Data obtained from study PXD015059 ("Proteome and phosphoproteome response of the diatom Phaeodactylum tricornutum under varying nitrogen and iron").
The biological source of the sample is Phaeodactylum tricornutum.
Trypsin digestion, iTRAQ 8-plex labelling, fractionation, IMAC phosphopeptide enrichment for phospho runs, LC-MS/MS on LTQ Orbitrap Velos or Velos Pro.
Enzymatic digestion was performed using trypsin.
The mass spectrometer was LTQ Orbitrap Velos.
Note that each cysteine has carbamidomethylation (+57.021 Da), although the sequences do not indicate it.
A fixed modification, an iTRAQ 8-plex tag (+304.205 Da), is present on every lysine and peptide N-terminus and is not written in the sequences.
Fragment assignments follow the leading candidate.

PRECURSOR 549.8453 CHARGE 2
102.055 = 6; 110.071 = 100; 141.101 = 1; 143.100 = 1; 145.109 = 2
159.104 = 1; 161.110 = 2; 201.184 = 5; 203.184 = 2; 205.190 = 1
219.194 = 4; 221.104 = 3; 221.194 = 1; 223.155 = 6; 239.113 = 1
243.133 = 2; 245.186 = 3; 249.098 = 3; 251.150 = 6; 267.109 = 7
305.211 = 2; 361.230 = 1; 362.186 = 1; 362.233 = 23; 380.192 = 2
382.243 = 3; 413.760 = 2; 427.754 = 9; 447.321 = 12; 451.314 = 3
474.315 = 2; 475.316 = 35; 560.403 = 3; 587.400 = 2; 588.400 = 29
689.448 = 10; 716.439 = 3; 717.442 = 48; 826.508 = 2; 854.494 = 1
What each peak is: 102.055 Imm-E; 110.071 Imm-H; 223.155 HL-CO internal; 239.113 EH-CO internal; 243.133 LE internal; 245.186 y2; 249.098 EH-H2O internal; 251.150 HL internal; 267.109 EH internal; 305.211 whole tag; 362.233 b1; 380.192 LEH internal; 382.243 y3; 427.754 b5(2+); 447.321 a2; 475.316 b2; 560.403 a3; 588.400 b3; 689.448 a4; 717.442 b4; 826.508 a5; 854.494 b5
Possible peptides:
1. GILEHLL	80%
2. GIIEHLL	5%
Observed mass: 1097.676 Da